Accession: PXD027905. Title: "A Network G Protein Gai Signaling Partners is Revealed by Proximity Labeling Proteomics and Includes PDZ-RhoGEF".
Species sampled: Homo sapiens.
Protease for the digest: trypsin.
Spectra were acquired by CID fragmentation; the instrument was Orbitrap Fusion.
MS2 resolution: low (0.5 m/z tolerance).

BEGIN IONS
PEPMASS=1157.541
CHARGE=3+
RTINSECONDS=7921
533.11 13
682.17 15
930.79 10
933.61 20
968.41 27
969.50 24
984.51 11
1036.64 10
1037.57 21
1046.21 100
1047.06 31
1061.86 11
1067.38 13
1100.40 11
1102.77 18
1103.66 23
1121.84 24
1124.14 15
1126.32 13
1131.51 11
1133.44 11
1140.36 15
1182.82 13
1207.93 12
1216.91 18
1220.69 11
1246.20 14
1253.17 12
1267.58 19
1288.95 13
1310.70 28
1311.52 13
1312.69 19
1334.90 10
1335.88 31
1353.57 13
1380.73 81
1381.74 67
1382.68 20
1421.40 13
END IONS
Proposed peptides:
#1 [+229.1629]-YALDEM[+15.9949]PTTLPQGTINMNQC[+57.0215]TDVVDGEGR (0.60)
#2 anything else (0.40)
Precursor neutral mass: 3469.601 Da
Assignments: 533.11 -> y5; 933.61 -> y17++; 1046.21 -> y19++; 1102.77 -> y20++; 968.41 -> b6; 1267.58 -> b9; 1380.73 -> b10; 1061.86 -> b17++; 1182.82 -> b19++; 1381.74 -> b10 13C